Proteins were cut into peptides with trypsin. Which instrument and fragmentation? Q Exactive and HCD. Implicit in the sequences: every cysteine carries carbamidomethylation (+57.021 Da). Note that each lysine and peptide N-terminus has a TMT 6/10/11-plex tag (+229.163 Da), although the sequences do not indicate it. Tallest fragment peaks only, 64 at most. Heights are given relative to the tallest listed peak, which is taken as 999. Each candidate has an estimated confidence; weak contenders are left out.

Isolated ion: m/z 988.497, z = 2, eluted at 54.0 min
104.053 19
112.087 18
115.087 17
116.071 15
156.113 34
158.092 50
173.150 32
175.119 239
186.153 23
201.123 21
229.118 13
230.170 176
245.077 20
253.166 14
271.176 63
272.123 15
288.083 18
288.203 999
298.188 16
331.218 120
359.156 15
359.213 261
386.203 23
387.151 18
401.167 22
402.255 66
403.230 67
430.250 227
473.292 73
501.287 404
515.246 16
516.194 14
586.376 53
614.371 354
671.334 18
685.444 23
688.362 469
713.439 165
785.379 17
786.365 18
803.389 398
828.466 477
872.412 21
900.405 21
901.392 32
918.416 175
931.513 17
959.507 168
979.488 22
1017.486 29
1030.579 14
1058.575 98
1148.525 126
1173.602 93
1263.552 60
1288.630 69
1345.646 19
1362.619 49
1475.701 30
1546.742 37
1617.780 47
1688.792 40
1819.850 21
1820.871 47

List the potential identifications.
1) EAALVDMVN(deam)DGVEDLR 99%

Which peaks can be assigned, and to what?
M immonium 104.053; R-17 immonium 112.087; y(1)-17 158.092; y(1) 175.119; VE-28 internal 201.123; VE internal 229.118; cleaved tag 230.170; ED internal 245.077; y(2)-17 271.176; DGV internal 272.123; N(deam)DG internal 288.083; y(2) 288.203; a(1) 331.218; b(1) 359.213; y(3)-17 386.203; VN(deam)DG internal 387.151; DGVE internal 401.167; a(2) 402.255; y(3) 403.230; b(2) 430.250; a(3) 473.292; b(3) 501.287; y(4)-17 515.246; a(4) 586.376; b(4) 614.371; y(6)-17 671.334; a(5) 685.444; y(6) 688.362; b(5) 713.439; y(7)-18 785.379; y(7)-17 786.365; y(7) 803.389; b(6) 828.466; y(8)-18 900.405; y(8)-17 901.392; y(8) 918.416; a(7) 931.513; b(7) 959.507; prec-18^2 979.488; y(9) 1017.486; a(8) 1030.579; b(8) 1058.575; y(10) 1148.525; b(9) 1173.602; y(11) 1263.552; b(10) 1288.630; b(11) 1345.646; y(12) 1362.619; y(13) 1475.701; y(14) 1546.742; y(15) 1617.780; b(14) 1688.792